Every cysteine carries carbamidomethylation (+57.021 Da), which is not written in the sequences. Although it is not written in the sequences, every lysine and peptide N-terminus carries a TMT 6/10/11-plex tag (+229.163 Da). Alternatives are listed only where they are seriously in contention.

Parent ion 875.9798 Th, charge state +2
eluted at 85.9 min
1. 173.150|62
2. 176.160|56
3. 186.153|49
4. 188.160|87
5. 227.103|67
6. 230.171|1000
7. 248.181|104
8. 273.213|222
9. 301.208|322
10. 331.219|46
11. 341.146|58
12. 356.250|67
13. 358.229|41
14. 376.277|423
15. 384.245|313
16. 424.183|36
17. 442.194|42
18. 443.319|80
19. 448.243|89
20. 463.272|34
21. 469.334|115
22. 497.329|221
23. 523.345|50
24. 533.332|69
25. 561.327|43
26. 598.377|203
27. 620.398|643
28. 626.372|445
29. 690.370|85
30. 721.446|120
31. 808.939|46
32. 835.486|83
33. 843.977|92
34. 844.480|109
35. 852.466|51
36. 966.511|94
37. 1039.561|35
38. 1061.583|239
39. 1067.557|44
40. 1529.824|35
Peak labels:
376.277 y1
523.345 y2
620.398 y3
721.446 y4
835.486 y5
1061.583 y7
301.208 b1
448.243 b2
561.327 b3
690.370 b4
384.245 b2-CH4SO
497.329 b3-CH4SO
626.372 b4-CH4SO
852.466 b6-CH4SO
966.511 b7-CH4SO
1067.557 b8-CH4SO
273.213 a1
533.332 a3
843.977 precursor-CH4SO(2+)
341.146 PEN internal
442.194 PENT internal
230.171 whole tag
844.480 precursor-CH4SO(2+) 13C
Rank 1: AM[Oxidation]LEPENTPFK [99%]
Elemental formula: C73[13C]8H129N15[15N]2O23S
Monoisotopic mass: 1749.9377 Da
Matched intensity: 81%
Backbone bonds with an ion: 9 of 10
Source protein: DmX-like protein 2 (Dmxl2, Q8BPN8)
Residues: 2588-2598
Protein's organism: Mus musculus
Precursor neutral mass: 1749.945 Da
Stretches of unproven order: P5-E6

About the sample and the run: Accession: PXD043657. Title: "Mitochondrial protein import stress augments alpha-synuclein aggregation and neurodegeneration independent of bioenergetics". In terms of species, the sample is from Mus musculus. The peptides come from proteins digested with trypsin. These spectra were measured on Orbitrap Fusion Lumos.